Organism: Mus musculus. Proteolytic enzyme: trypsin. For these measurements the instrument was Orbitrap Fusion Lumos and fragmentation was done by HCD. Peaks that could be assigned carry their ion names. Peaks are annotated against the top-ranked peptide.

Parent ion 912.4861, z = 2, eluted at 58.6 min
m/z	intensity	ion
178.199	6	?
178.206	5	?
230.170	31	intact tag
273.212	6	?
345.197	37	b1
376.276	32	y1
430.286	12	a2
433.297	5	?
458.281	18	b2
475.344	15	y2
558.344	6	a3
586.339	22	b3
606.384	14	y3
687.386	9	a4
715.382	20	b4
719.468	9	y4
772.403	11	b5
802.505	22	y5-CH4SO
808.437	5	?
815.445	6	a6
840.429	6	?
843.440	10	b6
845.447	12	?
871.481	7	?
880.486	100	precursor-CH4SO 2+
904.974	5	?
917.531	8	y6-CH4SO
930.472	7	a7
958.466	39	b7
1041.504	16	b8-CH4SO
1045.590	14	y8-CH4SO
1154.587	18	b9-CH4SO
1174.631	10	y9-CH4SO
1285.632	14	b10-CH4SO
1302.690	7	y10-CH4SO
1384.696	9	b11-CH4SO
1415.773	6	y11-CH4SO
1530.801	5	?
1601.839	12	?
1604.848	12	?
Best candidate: [TMT6plex]-DIQEGADM[Oxidation]LMVK[TMT6plex] (99%)
Mods: a TMT 6/10/11-plex tag on the N-terminus, oxidation on M8 and a TMT 6/10/11-plex tag on K12 | Elemental formula: C72[13C]8H136N16[15N]2O25S2 | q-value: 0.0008 | Source protein: Delta-aminolevulinic acid dehydratase (Alad, P10518) | Species: Mus musculus | Precursor neutral mass: 1822.958 Da